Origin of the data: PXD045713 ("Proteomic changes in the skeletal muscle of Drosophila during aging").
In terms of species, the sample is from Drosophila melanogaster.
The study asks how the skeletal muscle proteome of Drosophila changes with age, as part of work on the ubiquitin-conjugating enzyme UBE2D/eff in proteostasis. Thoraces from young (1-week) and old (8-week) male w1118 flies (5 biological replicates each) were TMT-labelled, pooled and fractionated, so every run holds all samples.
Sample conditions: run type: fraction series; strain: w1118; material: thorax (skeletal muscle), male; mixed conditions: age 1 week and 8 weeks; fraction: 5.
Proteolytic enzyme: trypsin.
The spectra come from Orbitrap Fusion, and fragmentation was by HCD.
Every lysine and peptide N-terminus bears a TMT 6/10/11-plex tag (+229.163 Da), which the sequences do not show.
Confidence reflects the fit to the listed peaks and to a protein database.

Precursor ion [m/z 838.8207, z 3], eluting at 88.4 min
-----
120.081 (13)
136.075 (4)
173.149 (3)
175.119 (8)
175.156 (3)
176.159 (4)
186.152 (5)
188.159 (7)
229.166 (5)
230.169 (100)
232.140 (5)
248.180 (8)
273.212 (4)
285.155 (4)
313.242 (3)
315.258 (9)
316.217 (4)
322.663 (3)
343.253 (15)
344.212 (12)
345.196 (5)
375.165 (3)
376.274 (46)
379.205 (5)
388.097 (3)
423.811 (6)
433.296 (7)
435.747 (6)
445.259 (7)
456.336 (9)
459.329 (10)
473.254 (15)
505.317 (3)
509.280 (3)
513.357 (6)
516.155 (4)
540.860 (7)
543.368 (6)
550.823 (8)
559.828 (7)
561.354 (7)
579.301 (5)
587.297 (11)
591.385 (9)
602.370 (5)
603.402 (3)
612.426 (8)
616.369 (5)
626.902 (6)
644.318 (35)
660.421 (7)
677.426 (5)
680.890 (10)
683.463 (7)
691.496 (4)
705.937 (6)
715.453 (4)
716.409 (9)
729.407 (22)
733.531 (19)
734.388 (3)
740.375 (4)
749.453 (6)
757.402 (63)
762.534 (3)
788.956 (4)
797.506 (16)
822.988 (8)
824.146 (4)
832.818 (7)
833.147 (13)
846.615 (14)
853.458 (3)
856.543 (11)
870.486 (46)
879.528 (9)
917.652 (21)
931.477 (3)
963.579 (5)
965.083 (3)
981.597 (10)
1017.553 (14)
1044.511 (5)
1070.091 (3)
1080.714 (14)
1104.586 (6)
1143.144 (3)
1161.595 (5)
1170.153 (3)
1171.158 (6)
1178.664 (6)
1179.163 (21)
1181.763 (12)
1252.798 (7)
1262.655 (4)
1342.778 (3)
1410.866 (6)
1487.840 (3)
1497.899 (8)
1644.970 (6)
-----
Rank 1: NENGIIFSGTATYALKK
Confidence: 0.99
Other contenders: nothing close
PTMs: only the fixed ones; Elemental formula: C106[13C]12H191N24[15N]3O32; Calculated mass: 2513.4462 Da; Explained intensity: 64%; Order not shown by the fragments: none
Peak identities: Imm-F 120.08; Imm-Y 136.08; intact tag 230.17; internal NGI 285.16; a1 316.22; b1 344.21; y1 376.27; y3++ 423.81; a2 445.26; y4++ 459.33; b2 473.25; y5++ 540.86; b3 587.30; y6++ 591.39; y7++ 626.90; b4 644.32; y8++ 677.43; y9++ 705.94; a5 729.41; y2 733.53; b5-NH3 740.38; y10++ 749.45; b5 757.40; y11++ 822.99; precursor-H2O+++ 832.82; precursor-NH3+++ 833.15; y3 846.62; b6-NH3 853.46; b6 870.49; y12++ 879.53; y4 917.65; b7 1017.55; b16++ 1070.09; y5 1080.71; b8 1104.59; y6 1181.76; y7 1252.80; b10 1262.66; y9 1410.87; y10 1497.90; y11 1644.97